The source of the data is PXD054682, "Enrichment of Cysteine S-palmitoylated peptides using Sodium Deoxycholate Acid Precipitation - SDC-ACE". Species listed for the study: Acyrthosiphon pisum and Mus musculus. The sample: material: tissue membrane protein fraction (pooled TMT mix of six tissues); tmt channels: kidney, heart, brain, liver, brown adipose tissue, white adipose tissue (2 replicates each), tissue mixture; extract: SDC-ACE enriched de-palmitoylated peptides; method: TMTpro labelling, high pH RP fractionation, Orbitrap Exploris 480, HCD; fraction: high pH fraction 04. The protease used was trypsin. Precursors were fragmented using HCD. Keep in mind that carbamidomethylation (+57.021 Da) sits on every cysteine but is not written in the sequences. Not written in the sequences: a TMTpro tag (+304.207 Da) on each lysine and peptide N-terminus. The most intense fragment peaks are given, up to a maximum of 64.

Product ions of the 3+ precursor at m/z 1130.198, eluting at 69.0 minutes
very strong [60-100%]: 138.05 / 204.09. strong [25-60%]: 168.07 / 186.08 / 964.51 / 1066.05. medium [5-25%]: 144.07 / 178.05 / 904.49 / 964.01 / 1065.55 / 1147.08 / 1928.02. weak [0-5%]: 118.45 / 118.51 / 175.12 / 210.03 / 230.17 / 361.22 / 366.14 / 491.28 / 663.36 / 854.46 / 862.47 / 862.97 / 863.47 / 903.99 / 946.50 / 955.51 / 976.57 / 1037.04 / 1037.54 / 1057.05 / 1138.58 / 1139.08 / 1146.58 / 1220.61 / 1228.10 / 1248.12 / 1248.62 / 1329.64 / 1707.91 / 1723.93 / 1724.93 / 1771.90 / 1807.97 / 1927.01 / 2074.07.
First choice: GETASLLCNISVR, glycosylated (about 1664 Da of glycan, composition uncertain), taking the precursor as the M+1 isotope peak
Certainty: very likely
Precursor neutral mass: 3387.572 Da
Peak identities:
138.05: HexNAc fragment
144.07: HexNAc fragment
168.07: HexNAc-2H2O
175.12: y1
186.08: HexNAc-H2O
204.09: HexNAc
361.22: y3
366.14: HexHexNAc
491.28: b2
663.36: b4
862.47: Y0^2+
862.97: Y0^2+ M+1
863.47: b6
964.01: Y1^2+
964.51: Y1^2+ M+1
976.57: b7
1065.55: Y2^2+
1066.05: Y2^2+ M+1
1146.58: Y3^2+
1147.08: Y3^2+ M+1
1723.93: Y0
1724.93: Y0 M+1
1927.01: Y1
1928.02: Y1 M+1